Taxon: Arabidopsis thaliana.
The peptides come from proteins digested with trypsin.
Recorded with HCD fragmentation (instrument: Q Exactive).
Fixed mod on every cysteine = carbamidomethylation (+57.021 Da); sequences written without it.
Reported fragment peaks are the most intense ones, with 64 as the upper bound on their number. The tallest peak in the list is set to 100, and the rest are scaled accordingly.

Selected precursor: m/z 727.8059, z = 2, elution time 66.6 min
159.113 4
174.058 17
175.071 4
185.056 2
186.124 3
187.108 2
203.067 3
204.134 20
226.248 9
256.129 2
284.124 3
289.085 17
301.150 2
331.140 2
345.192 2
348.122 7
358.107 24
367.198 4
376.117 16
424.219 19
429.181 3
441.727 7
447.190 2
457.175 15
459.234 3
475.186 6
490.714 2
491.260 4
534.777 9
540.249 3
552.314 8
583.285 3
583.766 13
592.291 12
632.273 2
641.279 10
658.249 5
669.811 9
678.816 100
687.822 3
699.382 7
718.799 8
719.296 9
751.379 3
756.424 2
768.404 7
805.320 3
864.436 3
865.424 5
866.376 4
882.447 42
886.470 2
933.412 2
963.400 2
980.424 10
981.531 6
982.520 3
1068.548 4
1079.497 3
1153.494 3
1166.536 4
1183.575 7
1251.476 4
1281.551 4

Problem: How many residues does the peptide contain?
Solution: Number of residues: 12.

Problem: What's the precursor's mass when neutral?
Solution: The m/z less the proton mass (1.00728), all multiplied by 2, is 1453.597 Da.

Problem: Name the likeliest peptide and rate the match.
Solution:
#1 (+42.01)-MDSVNS(+79.97)FKGYGK, high, 99%

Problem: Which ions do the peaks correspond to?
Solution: parent-H3PO4++ at 678.816, y8-H3PO4+ at 882.447, b3-H2O+ at 358.107, y2+ at 204.134, y4+ at 424.219, b1+ at 174.058, b2+ at 289.085, b3+ at 376.117, b4-H2O+ at 457.175, y10++ at 583.766, y11-H3PO4++ at 592.291, y8+ at 980.424, y11++ at 641.279, y10-H3PO4++ at 534.777, parent-NH3++ at 719.296, parent-H2O++ at 718.799, y5+ at 552.314, y7-H3PO4+ at 768.404, y8-H3PO4++ at 441.727, y11-H3PO4+ at 1183.575, a3+ at 348.122, y6+ at 699.382, b4+ at 475.186, b6-H3PO4+ at 658.249, y3+ at 367.198, y7+ at 866.376, y10-H3PO4+ at 1068.548, b10+ at 1251.476, y9-H3PO4++ at 491.260, y11+ at 1281.551, int(DS-CO) at 175.071, y2-H2O+ at 186.124, y9+ at 1079.497, b7-H3PO4+ at 805.320, b10-H3PO4+ at 1153.494, int(DS) at 203.067, y9++ at 540.249, y2-NH3+ at 187.108, y11-H2O++ at 632.273, int(SVN) at 301.150, a4+ at 447.190, y8-NH3+ at 963.400, int(DS-H2O) at 185.056, y8++ at 490.714, b8-H3PO4+ at 933.412

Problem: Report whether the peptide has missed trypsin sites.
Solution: The missed-cleavage count is 1, with no cut after K8.

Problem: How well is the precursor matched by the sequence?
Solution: Theoretical m/z = 727.8047, thus error = +1.6 ppm.

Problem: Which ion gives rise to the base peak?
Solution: The signal at m/z 678.816 corresponds to parent-H3PO4++, namely the whole peptide after loss of phosphoric acid.